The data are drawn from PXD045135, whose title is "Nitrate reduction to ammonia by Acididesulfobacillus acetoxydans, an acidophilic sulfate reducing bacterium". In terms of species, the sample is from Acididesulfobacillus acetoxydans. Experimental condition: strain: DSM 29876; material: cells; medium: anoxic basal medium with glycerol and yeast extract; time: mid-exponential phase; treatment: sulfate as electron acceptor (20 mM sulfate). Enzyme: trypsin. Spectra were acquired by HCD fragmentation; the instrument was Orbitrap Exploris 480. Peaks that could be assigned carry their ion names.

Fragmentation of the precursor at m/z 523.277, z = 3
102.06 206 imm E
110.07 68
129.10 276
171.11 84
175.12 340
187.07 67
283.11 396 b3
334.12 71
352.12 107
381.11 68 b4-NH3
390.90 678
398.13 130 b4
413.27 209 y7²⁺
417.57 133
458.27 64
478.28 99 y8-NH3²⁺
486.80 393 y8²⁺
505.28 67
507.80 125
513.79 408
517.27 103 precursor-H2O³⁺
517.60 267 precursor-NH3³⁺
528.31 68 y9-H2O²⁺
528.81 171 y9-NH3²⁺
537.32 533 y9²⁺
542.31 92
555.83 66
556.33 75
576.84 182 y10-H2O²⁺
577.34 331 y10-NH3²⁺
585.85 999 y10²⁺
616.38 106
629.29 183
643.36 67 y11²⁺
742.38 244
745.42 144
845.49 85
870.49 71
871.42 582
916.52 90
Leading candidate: (pyro)-EGNDPTFGARPLRR
Reliability: low, 40%
Runners-up: none found